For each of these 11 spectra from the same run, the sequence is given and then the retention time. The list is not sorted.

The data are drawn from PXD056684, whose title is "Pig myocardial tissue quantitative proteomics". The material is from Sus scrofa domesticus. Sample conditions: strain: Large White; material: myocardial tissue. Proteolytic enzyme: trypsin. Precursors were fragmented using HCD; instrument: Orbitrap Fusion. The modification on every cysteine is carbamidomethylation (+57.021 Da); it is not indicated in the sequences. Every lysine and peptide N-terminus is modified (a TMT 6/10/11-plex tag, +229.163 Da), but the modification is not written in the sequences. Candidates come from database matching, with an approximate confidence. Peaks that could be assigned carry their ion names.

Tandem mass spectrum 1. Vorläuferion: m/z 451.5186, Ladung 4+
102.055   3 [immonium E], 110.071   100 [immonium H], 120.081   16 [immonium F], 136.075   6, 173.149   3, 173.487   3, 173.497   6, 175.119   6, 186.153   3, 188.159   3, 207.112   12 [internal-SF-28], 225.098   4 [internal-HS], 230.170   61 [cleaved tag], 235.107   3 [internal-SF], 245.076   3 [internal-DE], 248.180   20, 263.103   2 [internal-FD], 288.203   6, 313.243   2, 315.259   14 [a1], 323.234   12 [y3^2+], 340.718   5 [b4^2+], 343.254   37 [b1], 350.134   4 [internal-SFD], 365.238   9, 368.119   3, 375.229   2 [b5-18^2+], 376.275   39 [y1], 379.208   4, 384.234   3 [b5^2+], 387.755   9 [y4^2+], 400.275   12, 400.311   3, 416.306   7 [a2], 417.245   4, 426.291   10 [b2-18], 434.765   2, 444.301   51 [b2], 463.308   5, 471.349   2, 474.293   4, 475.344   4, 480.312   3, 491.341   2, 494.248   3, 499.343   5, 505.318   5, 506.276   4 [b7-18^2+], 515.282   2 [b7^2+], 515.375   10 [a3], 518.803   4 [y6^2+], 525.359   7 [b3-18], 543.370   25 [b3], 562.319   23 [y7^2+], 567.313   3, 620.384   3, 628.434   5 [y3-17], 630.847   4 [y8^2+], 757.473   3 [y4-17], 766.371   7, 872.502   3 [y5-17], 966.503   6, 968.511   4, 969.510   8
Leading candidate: LTVHSFDELRK
Confidence: confident, 99%
Elution time: 76.8 minutes

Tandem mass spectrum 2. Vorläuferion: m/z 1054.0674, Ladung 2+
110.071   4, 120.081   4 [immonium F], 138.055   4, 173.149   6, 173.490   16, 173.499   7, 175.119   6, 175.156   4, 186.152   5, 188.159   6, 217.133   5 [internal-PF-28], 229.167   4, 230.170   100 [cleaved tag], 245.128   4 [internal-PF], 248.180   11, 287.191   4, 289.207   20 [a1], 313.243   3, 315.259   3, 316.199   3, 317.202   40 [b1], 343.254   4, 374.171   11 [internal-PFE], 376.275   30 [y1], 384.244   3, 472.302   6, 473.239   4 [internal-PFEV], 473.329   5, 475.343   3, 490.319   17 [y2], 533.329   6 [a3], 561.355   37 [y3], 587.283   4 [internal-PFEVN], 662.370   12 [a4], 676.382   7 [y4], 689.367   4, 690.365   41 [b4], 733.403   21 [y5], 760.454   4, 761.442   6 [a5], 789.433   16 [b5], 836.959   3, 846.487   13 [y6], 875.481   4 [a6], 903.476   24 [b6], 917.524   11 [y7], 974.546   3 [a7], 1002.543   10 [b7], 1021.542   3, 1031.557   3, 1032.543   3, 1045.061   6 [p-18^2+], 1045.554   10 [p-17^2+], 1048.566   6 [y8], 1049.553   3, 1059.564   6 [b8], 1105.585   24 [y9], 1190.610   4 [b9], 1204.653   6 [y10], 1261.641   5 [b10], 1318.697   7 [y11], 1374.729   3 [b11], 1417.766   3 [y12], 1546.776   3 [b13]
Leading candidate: SPFEVNVGMALGDANK
Confidence: confident, 99%
Elution time: 180.4 minutes

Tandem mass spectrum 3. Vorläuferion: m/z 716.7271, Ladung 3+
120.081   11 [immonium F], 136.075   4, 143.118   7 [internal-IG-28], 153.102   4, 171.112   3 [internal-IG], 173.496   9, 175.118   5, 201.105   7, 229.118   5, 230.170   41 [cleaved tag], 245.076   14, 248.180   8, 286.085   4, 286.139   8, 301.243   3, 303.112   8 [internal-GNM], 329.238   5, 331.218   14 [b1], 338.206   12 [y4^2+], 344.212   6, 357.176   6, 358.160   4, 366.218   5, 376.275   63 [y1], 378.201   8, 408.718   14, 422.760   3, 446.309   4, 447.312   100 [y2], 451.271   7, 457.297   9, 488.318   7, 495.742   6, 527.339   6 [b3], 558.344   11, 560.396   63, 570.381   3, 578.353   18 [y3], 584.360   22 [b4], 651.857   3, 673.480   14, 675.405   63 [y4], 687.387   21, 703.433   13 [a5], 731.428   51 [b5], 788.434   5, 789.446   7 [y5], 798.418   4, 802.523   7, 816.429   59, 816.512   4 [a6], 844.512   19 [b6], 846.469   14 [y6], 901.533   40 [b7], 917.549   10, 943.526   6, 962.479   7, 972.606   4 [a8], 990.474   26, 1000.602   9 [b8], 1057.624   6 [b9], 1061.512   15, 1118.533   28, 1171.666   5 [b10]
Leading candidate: TPVGFIGVGNMGNPMAK
Confidence: confident, 99%
Elution time: 179.4 minutes

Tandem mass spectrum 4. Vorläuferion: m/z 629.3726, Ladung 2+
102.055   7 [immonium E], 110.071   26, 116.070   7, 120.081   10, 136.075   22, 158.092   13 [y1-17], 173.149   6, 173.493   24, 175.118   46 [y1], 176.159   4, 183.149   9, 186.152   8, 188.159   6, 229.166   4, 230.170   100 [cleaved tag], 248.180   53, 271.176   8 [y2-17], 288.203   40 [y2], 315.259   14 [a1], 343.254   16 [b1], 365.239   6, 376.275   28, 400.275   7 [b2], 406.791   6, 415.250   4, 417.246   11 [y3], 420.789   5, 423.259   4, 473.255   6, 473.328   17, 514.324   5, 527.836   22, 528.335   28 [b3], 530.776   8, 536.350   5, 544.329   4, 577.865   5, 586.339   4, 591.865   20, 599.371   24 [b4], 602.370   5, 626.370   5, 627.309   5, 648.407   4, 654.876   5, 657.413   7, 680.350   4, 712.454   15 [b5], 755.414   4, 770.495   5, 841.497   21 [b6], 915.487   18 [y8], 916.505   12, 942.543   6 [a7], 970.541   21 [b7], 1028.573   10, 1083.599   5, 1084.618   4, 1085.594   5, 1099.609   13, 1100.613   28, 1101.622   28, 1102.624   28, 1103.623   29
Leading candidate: LGQALEELR
Confidence: confident, 99%
Elution time: 114.3 minutes

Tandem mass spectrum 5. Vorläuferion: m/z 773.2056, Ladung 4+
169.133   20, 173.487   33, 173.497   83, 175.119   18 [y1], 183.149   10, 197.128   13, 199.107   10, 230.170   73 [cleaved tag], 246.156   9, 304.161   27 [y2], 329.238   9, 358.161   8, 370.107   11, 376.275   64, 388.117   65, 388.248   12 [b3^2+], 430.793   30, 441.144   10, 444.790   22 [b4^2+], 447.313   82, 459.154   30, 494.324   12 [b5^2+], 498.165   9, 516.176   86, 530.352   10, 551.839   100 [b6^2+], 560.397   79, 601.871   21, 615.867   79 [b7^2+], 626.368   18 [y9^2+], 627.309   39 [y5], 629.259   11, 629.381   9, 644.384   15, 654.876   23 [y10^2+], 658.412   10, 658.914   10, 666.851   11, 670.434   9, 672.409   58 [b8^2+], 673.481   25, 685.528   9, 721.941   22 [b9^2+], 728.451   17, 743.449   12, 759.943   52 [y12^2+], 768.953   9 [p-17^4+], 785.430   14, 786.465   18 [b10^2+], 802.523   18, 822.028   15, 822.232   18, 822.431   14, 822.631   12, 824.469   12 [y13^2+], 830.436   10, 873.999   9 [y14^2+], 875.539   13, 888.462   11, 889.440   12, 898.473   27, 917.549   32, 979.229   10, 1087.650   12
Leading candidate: KMGLVDQLVEPLGPGLKPPEER
Confidence: confident, 99%
Elution time: 169.2 minutes

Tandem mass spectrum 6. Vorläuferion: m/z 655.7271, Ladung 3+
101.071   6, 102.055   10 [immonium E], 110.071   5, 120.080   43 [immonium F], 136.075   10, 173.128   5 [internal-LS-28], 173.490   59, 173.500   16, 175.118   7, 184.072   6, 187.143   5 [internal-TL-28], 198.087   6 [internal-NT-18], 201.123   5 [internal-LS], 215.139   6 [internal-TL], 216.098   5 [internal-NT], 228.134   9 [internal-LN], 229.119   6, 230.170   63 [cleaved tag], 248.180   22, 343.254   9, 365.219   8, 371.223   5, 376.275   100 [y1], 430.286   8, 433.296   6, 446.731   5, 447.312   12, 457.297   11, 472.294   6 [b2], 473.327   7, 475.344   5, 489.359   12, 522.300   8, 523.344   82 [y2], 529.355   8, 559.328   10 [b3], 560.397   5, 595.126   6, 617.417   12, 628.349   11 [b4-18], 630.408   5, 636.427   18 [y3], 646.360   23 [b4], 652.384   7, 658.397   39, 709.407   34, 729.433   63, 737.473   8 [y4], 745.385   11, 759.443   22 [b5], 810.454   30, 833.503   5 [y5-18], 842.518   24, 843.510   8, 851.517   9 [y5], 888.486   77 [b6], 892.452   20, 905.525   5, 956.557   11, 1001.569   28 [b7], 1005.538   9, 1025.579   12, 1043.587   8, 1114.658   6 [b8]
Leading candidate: ELSSLELLNTLFK
Confidence: confident, 98%
Elution time: 286.7 minutes

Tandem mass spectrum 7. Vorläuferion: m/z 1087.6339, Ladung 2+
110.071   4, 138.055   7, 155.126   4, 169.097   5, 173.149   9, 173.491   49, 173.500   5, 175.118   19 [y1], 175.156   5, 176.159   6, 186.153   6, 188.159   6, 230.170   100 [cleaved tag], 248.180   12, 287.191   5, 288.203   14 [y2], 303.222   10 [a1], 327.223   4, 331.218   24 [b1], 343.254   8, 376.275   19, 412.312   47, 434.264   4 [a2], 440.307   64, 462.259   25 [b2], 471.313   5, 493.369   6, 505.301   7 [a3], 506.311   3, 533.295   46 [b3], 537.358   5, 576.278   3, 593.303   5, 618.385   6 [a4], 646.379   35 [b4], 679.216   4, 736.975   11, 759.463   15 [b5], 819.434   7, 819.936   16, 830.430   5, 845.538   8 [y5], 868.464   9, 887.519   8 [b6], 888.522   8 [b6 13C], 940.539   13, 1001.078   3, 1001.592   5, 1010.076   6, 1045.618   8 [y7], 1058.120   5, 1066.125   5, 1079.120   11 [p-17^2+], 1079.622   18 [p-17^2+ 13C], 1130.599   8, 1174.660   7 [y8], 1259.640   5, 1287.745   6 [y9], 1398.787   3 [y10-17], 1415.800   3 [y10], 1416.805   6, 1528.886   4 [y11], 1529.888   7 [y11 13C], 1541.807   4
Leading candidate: TMAILQIEAEKAELR
Confidence: confident, 99%
Elution time: 155.5 minutes

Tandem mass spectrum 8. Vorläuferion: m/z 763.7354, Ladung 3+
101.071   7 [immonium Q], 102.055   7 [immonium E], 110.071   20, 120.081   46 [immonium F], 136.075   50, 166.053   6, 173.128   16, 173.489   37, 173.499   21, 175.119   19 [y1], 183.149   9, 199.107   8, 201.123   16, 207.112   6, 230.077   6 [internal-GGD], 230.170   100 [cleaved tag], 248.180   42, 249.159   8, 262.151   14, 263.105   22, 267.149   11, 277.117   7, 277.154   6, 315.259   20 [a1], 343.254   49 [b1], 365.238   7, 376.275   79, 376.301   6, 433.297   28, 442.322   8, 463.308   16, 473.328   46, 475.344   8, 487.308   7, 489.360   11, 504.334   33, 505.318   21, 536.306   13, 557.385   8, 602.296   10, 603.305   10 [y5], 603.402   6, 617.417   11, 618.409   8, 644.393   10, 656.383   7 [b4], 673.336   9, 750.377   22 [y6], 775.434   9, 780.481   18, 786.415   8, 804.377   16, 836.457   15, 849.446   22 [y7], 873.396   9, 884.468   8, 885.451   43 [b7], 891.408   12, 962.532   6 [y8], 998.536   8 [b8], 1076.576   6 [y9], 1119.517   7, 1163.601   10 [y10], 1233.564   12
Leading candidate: IPSEGGDLQSNLVFEEIGR
Confidence: confident, 99%
Likely also present: GEADAMSLDGGYIYIAGK (3+), giving 376.28: y1, 433.30: y2, 504.33: y3, 602.30: b4, 617.42: y4, 673.34: b5, 780.48: y5, 804.38: b6, 891.41: b7, 1119.52: b9, 1233.56: b11
Elution time: 193.8 minutes

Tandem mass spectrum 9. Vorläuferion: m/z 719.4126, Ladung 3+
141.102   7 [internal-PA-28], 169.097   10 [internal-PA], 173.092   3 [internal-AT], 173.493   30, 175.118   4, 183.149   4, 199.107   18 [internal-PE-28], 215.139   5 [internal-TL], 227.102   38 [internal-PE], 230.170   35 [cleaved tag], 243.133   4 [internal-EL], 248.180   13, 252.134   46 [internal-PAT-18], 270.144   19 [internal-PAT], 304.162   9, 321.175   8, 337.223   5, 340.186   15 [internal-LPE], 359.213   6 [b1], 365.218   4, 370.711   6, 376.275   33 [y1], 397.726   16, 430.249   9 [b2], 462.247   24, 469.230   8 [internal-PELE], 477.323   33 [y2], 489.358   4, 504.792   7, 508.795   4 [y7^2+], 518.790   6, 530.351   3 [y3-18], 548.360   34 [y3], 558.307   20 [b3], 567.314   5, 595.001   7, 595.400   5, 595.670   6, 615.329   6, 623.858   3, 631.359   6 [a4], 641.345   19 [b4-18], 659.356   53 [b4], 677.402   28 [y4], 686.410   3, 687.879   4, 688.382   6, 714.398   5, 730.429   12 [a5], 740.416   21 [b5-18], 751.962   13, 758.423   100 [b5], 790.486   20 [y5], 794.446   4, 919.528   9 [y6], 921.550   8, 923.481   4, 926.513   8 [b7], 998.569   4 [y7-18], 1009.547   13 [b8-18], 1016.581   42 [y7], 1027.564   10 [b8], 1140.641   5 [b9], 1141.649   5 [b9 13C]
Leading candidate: EAQTVPATLPELEATK
Confidence: confident, 99%
Elution time: 135.3 minutes

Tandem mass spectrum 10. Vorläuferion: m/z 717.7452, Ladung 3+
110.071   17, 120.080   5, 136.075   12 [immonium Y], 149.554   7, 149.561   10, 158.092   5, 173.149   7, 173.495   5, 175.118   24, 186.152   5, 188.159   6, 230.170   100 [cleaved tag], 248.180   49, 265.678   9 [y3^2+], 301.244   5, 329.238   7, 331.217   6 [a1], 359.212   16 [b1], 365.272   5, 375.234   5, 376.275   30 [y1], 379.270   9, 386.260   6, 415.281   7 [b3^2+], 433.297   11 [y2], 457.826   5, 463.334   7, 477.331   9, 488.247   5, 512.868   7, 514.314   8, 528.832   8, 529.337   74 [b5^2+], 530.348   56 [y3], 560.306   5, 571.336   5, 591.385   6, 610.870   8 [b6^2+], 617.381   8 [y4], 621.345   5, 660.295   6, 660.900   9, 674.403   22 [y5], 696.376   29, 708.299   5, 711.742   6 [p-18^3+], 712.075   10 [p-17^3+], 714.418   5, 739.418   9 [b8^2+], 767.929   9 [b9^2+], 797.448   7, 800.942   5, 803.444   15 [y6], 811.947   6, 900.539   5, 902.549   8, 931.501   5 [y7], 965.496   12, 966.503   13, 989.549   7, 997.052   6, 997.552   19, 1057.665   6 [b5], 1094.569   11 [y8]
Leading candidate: ELKLDYQEGSPGK
Confidence: confident, 99%
Elution time: 75.8 minutes

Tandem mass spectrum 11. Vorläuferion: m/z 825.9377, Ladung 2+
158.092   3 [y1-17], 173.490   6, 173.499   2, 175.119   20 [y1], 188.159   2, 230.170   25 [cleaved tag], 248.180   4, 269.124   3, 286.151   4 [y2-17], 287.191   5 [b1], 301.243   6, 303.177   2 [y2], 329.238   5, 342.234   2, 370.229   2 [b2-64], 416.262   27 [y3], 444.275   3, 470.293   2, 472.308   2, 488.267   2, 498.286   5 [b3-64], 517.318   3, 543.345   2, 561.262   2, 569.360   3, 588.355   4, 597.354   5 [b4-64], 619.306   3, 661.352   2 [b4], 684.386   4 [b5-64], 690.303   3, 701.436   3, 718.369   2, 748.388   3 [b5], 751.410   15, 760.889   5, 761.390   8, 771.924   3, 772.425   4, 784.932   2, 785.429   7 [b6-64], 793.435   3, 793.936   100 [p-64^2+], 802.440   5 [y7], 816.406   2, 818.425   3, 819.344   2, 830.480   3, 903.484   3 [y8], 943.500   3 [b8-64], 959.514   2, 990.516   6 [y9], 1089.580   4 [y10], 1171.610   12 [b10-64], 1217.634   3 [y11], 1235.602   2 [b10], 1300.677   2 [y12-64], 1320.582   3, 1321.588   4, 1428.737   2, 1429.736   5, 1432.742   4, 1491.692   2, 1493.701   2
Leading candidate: GM[Oxidation]QVSTGTLDIQR
Confidence: confident, 99%
Likely also present: VSTALEEEEQER (2+), giving 517.32: b3, 561.26: y4, 588.36: b4, 690.30: y5, 701.44: b5, 819.34: y6, 830.48: b6, 1320.58: y11
Elution time: 53.6 minutes